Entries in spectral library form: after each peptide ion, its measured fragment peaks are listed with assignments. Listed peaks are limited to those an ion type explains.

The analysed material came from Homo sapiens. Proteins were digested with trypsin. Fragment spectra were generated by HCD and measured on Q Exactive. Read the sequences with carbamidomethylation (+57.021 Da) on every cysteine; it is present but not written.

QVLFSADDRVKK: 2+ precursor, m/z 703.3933
101.071 -- 5.5 a1
120.081 -- 31.8 imm(F)
129.102 -- 12.8 y1-H2O
130.086 -- 8.3 y1-NH3
147.112 -- 12.5 y1
200.139 -- 76.2 a2
210.123 -- 27.3 b2-H2O
211.107 -- 6.9 b2-NH3
228.134 -- 54.0 b2
233.164 -- 7.9 internal LF-CO
235.107 -- 3.3 internal FS
261.159 -- 4.0 internal LF
275.207 -- 5.4 y2
323.207 -- 19.5 b3-H2O
324.191 -- 16.8 b3-NH3
341.217 -- 27.6 b3
459.751 -- 4.5 y8++
470.275 -- 4.4 b4-H2O
471.258 -- 3.6 b4-NH3
488.285 -- 2.9 b4
499.297 -- 4.7 internal DRVK
530.376 -- 18.0 y4
533.286 -- 12.5 y9++
558.292 -- 2.4 b5-NH3
580.821 -- 3.1 y10-H2O++
589.828 -- 15.9 y10++
621.333 -- 9.3 b11-H2O++
630.338 -- 9.7 b11++
639.358 -- 4.1 y11++
645.402 -- 30.5 y5
694.386 -- 52.9 parent-H2O++
694.881 -- 58.0 parent-NH3++
760.427 -- 15.4 y6
813.455 -- 2.8 y7-H2O
831.465 -- 26.3 y7
900.488 -- 8.1 y8-H2O
901.474 -- 5.3 y8-NH3
918.497 -- 85.9 y8
1047.555 -- 10.0 y9-H2O
1065.564 -- 90.0 y9
1114.552 -- 4.1 b10-NH3
1131.585 -- 3.6 b10
1160.639 -- 9.2 y10-H2O
1178.648 -- 100.0 y10
1242.646 -- 8.7 b11-NH3
1259.669 -- 6.1 b11
Chance of being right: 0.99